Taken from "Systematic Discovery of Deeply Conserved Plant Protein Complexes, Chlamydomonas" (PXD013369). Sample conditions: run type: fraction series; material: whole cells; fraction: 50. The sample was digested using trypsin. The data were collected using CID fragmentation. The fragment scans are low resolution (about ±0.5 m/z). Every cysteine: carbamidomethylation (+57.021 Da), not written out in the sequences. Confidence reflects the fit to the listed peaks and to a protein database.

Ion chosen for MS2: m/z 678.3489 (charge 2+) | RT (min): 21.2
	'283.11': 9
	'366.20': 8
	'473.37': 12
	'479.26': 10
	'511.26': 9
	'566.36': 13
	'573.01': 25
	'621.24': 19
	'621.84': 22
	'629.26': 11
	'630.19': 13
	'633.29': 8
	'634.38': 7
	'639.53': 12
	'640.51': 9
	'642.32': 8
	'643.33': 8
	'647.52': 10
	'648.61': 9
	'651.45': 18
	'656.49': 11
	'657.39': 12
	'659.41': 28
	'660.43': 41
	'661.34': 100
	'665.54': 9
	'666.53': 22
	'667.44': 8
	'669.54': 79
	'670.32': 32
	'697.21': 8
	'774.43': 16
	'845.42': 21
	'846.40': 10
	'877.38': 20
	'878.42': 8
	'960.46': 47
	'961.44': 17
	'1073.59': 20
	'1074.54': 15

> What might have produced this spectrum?
NPALDADADVAKR
Estimated confidence: 99%

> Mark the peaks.
prec-H2O++ 669.54
y9 960.46
y6 659.41
y11++ 573.01
y8 845.42
y10 1073.59
y9 isotope 961.44
y7 774.43
y10 isotope 1074.54
y4 473.37
y8 isotope 846.40
b5 511.26
b3 283.11
b7 697.21

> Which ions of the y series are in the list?
y4, y6, y7, y8, y9, y10 and y11.

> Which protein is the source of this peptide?
Dynein regulatory complex subunit 7 (CHLRE_14g612700v5, A0A2K3CXC4), residues 1343 to 1355.

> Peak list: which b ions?
b3, b5 and b7.

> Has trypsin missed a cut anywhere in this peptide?
1, located after K12.